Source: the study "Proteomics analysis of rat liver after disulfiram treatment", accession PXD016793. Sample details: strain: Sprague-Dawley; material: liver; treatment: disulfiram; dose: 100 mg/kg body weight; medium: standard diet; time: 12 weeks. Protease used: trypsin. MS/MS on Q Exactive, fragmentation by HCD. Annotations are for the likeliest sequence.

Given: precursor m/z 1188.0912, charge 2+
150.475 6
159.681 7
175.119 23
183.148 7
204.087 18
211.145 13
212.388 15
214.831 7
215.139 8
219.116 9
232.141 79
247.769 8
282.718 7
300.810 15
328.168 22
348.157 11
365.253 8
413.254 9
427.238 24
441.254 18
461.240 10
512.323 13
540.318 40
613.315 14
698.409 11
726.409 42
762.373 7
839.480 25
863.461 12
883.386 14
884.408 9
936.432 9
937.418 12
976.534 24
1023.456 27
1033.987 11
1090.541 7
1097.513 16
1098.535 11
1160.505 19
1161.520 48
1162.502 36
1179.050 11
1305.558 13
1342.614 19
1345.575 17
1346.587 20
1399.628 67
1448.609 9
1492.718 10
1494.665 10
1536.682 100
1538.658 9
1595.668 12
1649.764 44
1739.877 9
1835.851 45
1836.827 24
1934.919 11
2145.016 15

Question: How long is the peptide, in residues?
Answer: 23 residues.

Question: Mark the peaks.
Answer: 1536.682 is y(16); 232.141 is y(2); 1399.628 is y(15); 1835.851 is y(18); 1649.764 is y(17); 726.409 is b(6); 540.318 is b(5); 839.480 is b(7); 976.534 is b(8); 427.238 is int PVMV; 175.119 is y(1); 328.168 is int PVM; 1342.614 is y(14); 441.254 is b(4); 1097.513 is y(11); 613.315 is int PVMVW; 883.386 is y(9); 512.323 is a(5); 211.145 is b(2); 1934.919 is y(19); 698.409 is a(6); 215.139 is int TL; 183.148 is a(2)

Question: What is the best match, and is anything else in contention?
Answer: LPVMVWIHGGGMTLGGASTYDGR
Assignment confidence: very strong, 99%
Close rivals: none

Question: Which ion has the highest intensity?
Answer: m/z 1536.682: y(16), the last 16 residues (HGGGMTLGGASTYDGR), charge 1+.